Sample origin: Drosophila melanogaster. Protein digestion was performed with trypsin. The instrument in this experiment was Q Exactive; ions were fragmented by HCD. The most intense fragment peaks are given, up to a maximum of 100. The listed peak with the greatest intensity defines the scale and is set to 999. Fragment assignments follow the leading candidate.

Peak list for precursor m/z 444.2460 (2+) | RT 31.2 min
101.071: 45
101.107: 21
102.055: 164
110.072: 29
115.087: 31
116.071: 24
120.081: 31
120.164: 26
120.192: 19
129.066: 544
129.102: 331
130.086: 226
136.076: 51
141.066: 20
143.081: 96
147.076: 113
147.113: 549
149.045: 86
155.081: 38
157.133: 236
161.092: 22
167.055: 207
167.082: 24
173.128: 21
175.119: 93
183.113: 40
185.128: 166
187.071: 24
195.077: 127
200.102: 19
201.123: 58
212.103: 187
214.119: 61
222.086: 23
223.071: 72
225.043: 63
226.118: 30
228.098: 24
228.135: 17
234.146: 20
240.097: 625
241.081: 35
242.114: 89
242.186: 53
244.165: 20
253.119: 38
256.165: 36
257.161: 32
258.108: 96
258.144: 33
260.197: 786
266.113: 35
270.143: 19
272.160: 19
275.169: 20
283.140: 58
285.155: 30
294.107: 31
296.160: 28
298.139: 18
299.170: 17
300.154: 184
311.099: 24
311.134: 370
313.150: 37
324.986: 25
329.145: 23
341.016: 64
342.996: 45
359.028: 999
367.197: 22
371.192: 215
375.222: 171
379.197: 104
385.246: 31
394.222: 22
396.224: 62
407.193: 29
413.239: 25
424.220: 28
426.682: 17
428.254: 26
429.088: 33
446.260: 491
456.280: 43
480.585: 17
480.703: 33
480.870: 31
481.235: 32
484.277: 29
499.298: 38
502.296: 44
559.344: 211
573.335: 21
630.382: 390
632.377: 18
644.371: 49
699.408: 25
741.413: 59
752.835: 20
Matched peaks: 101.07 Imm-Q | 101.11 Imm-K | 102.06 a1 | 129.10 y1-H2O | 130.09 y1-NH3 | 147.11 y1 | 157.13 internal AI-CO | 185.13 internal AI | 187.07 internal AD | 200.10 internal QA | 240.10 b2-H2O | 241.08 b2-NH3 | 242.19 y2-H2O | 256.17 internal AIA | 258.11 b2 | 260.20 y2 | 300.15 internal IAD | 311.13 b3-H2O | 329.15 b3 | 371.19 internal AIAD | 375.22 y3 | 413.24 internal IADI | 424.22 b4-H2O | 428.25 y4-H2O | 446.26 y4 | 559.34 y5 | 630.38 y6 | 741.41 y7-NH3
Hits:
1) EQAIADIK (prob. 0.99)
Mods: none; Calculated monoisotopic mass: 886.4760 Da; Precursor error: +1.6 ppm; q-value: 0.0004; Protein: RNA helicase (Dmel\CG7878, Q7K4L8); Residues: 569-576; Taxon: Drosophila melanogaster